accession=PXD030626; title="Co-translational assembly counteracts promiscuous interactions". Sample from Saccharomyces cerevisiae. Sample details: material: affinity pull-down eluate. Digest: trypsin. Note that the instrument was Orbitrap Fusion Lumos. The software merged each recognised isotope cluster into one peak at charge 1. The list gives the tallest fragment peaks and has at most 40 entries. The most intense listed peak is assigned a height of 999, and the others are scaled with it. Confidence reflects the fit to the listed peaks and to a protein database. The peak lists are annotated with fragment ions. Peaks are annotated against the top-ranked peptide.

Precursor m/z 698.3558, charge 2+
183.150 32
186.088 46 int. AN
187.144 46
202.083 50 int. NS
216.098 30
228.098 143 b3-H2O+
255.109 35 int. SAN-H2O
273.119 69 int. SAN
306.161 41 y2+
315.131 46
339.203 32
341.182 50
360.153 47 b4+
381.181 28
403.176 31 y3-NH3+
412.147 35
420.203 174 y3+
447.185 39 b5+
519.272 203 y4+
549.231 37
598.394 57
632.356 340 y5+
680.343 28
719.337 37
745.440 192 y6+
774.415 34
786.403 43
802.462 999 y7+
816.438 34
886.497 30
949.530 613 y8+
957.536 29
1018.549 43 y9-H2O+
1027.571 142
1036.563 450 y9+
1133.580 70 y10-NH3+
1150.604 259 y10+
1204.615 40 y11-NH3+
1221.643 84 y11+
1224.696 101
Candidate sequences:
1) SSANSFGLLVNMR [99%]
Molecular formula: C59H98N18O19S
Theoretical neutral mass: 1394.6976 Da
Error: -0.4 ppm
Matched intensity: 82%
Bonds covered: 10 of 12
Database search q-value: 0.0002
Source protein: Acetyl-CoA carboxylase, mitochondrial (HFA1, P32874)
Position in protein: 1226-1238
Protein's organism: Saccharomyces cerevisiae
Order taken from the database: M12-R13